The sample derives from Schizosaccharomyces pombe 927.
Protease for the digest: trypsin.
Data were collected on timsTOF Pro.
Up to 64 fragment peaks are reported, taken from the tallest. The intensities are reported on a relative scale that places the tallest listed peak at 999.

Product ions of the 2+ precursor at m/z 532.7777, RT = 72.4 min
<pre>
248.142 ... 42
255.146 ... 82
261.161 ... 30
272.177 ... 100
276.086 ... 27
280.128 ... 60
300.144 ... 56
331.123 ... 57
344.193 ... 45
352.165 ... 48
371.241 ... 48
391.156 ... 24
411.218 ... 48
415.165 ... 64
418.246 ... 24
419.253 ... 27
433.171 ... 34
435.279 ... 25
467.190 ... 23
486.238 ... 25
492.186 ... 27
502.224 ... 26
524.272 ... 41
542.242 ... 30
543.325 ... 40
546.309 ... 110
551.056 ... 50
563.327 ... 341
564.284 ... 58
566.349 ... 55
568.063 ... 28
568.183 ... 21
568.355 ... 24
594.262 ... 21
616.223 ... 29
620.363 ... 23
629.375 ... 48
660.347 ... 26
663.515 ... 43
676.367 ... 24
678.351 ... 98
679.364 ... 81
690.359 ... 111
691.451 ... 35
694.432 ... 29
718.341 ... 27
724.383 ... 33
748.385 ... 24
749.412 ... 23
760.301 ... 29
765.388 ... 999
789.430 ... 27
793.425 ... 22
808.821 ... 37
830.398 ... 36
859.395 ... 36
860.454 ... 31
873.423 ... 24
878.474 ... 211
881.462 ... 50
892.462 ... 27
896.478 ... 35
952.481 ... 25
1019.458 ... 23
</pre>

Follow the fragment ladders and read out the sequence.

Since the precursor at m/z 532.7777 has charge 2+, its neutral mass is 1063.541 Da.

Here is the y series, read from the C-terminus and starting from water plus a proton (19.018):
y ion 435.279: +416.261 = a gap of unknown composition
y ion 563.327: +128.048 = Q
y ion 678.351: +115.024 = D
y ion 765.388: +87.037 = S
y ion 878.474: +113.086 = L/I
From: last y ion; to: whole peptide (MH+); difference: 186.07 = W

Putting the steps together: WLSDQ[416.261 Da]. This is not a full sequence. Any L could be I.

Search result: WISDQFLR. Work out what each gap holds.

FLR accounts for the 416.261 gap (calc. 416.254).
Total: 1063.545 Da calculated, 1063.541 Da from the precursor.

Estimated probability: 0.99
Peak annotations:
261.161	internal-FL
272.177	a2+
331.123	internal-SDQ
418.246	y3-NH3+
435.279	y3+
502.224	b4+
524.272	precursor-NH3++
546.309	y4-NH3+
563.327	y4+
660.347	y5-H2O+
678.351	y5+
765.388	y6+
860.454	y7-H2O+
873.423	b7-NH3+
878.474	y7+